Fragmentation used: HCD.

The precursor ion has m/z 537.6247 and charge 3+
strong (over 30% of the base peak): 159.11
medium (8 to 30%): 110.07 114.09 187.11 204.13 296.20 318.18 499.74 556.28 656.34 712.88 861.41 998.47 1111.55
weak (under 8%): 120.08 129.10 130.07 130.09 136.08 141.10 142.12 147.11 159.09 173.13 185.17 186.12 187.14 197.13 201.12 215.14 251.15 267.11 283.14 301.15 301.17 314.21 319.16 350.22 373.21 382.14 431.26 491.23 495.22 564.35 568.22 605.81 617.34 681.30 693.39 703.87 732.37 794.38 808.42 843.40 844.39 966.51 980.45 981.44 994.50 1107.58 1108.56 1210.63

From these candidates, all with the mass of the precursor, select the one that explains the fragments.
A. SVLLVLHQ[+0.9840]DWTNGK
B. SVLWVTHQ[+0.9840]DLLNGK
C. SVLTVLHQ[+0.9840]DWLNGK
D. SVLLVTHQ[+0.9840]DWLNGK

Answer: C

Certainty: almost certain
Fragment assignments: 110.07 immonium H, 129.10 y1-H2O, 130.09 y1-NH3, 147.11 y1, 159.09 immonium W, 159.11 a2, 173.13 internal TV-CO, 186.12 y2-H2O, 187.11 b2, 187.14 internal LT-CO, 197.13 internal LT-H2O, 201.12 internal TV, 204.13 y2, 215.14 internal LT, 251.15 internal LH, 267.11 internal HQ[+0.9840], 296.20 internal VLT-H2O, 301.15 y3-NH3, 314.21 internal VLT, 318.18 y3, 350.22 internal VLH, 382.14 internal HQ[+0.9840]D, 431.26 y4, 491.23 y8-NH3²⁺, 495.22 internal LHQ[+0.9840]D, 499.74 y8²⁺, 556.28 y9²⁺, 568.22 internal HQ[+0.9840]DW, 605.81 y10²⁺, 617.34 y5, 656.34 y11²⁺, 703.87 y12-H2O²⁺, 712.88 y12²⁺, 732.37 y6, 843.40 y7-H2O, 844.39 y7-NH3, 861.41 y7, 980.45 y8-H2O, 981.44 y8-NH3, 998.47 y8, 1111.55 y9, 1210.63 y10